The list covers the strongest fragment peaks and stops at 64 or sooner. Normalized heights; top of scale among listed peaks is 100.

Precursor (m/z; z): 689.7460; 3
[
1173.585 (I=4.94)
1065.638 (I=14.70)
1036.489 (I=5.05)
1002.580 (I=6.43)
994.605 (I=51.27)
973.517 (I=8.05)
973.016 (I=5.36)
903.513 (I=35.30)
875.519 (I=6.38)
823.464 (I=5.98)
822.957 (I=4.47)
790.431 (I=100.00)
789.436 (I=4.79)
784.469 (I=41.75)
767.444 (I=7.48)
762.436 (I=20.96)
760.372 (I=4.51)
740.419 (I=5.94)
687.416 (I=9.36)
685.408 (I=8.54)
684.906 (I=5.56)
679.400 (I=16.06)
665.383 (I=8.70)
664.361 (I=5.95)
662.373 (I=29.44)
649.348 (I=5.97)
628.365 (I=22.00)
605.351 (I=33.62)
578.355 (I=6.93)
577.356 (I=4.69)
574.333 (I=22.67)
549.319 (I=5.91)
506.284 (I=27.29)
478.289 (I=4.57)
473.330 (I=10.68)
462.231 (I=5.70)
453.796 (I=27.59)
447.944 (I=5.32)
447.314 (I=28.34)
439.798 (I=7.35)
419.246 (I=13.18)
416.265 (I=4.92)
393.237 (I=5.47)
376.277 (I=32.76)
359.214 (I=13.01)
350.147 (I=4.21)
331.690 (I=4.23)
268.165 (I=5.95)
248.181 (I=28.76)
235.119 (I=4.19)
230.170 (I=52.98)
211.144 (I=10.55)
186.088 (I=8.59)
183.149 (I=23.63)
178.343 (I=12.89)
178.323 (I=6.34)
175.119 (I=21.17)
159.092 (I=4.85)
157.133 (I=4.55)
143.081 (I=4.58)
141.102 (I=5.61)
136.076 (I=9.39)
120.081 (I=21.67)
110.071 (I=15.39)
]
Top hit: [TMT6plex]-EFVGQLVAPLPLGTGALR (prob. 0.99)
Molecular formula: C93[13C]4H160N23[15N]O25; Bond coverage: 13 of 17; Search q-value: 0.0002; Source protein: von Willebrand factor A domain-containing protein 1 (VWA1, Q6PCB0); Residues: 55-72; Neutral mass: 2066.216 Da; Order taken from the database: P9-L10, G13-T14, G15-L17
Peak labels: 120.08 (immonium F), 175.12 (y1), 183.15 (internal PL-CO), 186.09 (internal GQ), 211.14 (internal PL), 230.17 (cleaved tag), 268.17 (internal VAP), 359.21 (b1), 416.27 (y4), 478.29 (a2), 506.28 (b2), 574.33 (y6), 577.36 (a3), 605.35 (b3), 662.37 (b4), 687.42 (y7), 762.44 (a5), 767.44 (y8-NH3), 784.47 (y8), 790.43 (b5), 875.52 (a6), 903.51 (b6), 994.61 (y10), 1002.58 (b7), 1065.64 (y11)

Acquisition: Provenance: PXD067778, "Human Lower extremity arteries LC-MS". Organism of origin: Homo sapiens. The study screens proteins in lower extremity arteries from patients with type 2 diabetes and from non-diabetic controls to find therapeutic targets for diabetic vascular complications. Three diabetic and three control artery samples, obtained at amputation, were labelled with a 6-plex TMT and measured together in repeated injections. Recorded for this sample: material: lower extremity artery. Digestion protease: trypsin. Acquired on TripleTOF 5600 with HCD.